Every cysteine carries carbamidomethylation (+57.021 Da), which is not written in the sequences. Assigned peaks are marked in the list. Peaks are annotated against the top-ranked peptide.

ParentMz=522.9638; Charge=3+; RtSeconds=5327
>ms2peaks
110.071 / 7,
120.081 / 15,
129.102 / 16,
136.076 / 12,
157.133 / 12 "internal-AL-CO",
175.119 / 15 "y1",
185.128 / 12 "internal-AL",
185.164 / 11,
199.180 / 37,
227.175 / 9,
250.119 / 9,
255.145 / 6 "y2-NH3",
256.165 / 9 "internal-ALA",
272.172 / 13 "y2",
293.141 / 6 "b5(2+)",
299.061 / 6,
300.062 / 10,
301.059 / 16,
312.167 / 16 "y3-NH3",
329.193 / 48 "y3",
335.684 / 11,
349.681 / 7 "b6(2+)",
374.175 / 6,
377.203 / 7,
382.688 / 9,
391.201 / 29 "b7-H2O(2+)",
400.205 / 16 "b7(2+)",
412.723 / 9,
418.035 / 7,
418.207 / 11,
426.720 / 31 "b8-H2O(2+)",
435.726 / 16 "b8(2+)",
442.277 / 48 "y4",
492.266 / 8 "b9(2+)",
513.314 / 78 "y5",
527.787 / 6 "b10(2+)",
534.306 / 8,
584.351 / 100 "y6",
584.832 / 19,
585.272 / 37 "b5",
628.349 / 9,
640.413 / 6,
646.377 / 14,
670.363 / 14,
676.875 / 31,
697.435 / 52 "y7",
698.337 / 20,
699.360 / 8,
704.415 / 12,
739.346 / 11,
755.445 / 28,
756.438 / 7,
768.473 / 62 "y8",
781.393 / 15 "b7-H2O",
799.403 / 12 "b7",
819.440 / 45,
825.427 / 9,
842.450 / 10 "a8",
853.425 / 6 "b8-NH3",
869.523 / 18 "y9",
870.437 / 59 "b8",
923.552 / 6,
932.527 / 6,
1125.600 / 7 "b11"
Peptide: QRDANLTALAAIGPR
Conf.: 0.99
Alternatives: none in contention
Precursor mass error: +3.7 ppm | Matched intensity: 62% | Measured neutral mass: 1565.870 Da | Stretches of unproven order: Q1-N5
Likely interfering peptide: IIDGLLVM(+15.99)R (2+), giving 227.175 is b2; 534.306 is y4; 704.415 is y6; 819.440 is y7; 932.527 is y8

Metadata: Taxon: Homo sapiens. Conditions of this sample: strain: HEK293T; material: cells. Cleavage enzyme: trypsin. Method used for fragmentation: HCD.